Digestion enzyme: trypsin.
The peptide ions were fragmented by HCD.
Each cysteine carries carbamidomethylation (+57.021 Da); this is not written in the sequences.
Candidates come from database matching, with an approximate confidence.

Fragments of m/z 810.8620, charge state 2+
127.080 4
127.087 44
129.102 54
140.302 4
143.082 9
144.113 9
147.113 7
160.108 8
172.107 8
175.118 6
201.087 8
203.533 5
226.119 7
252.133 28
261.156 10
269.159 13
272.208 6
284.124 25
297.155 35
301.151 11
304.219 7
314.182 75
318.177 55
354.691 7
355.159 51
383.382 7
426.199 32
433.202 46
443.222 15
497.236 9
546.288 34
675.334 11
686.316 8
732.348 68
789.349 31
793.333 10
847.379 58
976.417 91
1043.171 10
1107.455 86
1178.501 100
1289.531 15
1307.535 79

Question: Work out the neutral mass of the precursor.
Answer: 1619.709 Da; that is (m/z − 1.00728) times 2.

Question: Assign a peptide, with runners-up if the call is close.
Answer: (carb)-AAKEAMEDGEIDGNK
Conf.: 0.99

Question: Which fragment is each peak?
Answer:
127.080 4 ?
127.087 44 ?
129.102 54 y1-H2O
140.302 4 ?
143.082 9 ?
144.113 9 ?
147.113 7 y1
160.108 8 ?
172.107 8 ?
175.118 6 ?
201.087 8 EA internal
203.533 5 ?
226.119 7 ?
252.133 28 ?
261.156 10 y2
269.159 13 ?
272.208 6 ?
284.124 25 ?
297.155 35 b3-NH3
301.151 11 y3-NH3
304.219 7 ?
314.182 75 b3
318.177 55 y3
354.691 7 ?
355.159 51 ?
383.382 7 ?
426.199 32 b4-NH3
433.202 46 y4
443.222 15 b4
497.236 9 b5-NH3
546.288 34 y5
675.334 11 y6
686.316 8 ?
732.348 68 y7
789.349 31 ?
793.333 10 ?
847.379 58 y8
976.417 91 y9
1043.171 10 ?
1107.455 86 y10
1178.501 100 y11
1289.531 15 y12-H2O
1307.535 79 y12

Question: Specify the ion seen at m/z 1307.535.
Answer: m/z 1307.535: y12, the last 12 residues (EAMEDGEIDGNK), charge 1+.